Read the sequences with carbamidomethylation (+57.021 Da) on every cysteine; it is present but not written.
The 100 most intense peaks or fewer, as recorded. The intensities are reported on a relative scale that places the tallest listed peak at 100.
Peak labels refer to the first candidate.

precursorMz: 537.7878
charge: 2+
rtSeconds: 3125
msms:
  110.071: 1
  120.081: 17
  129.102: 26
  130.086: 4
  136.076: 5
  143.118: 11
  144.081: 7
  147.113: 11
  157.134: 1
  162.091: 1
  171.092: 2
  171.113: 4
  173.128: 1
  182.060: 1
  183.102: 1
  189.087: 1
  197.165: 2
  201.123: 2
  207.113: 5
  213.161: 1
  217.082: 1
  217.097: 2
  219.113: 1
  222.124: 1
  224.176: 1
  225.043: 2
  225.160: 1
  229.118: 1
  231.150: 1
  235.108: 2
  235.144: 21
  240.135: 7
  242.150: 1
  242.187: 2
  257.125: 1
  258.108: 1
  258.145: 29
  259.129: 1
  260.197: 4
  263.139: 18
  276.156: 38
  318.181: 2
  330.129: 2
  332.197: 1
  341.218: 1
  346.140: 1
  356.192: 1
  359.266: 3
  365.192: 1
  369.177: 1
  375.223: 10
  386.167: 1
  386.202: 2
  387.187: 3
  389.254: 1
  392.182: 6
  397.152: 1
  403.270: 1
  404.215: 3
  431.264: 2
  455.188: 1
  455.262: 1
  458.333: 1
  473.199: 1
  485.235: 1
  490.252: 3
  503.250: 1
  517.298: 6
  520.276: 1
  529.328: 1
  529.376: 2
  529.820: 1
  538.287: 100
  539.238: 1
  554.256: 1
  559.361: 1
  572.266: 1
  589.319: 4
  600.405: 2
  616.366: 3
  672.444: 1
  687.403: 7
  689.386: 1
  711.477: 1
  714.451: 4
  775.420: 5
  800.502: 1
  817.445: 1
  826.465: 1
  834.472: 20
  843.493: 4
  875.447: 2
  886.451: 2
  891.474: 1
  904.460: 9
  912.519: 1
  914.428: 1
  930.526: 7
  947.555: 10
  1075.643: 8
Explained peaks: y1 +K 147.113, y2 +I 260.197, y3 +D 375.223, y4 +D 490.252, y5 +V 589.319, y7 +SV 775.420, y8 +E 904.460, b2 +AV 171.113, b4 +ES 387.187, y1-H2O 129.102, y1-NH3 130.086, y8-H2O 886.451, b4-H2O 369.177, a2 143.118
Candidates:
#1 AVESVVDDIK	very high
PTMs: none; Elemental formula: C46H79N11O18; Calculated mass: 1073.5605 Da; Matched intensity: 19%; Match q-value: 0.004
Likely also present: KLFAVIQEK, 2+, precursor 538.33. Ions: b2 242.187, y2 276.156, b3 389.254, y3 404.215, y4 517.298, b5 559.361, y5 616.366, b6 672.444, y6 687.403, b7 800.502, y7 834.472, y8 947.555

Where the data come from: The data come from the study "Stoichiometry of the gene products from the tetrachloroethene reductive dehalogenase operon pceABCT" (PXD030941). The proteins were cleaved with trypsin. The instrument in this experiment was Orbitrap Exploris 480.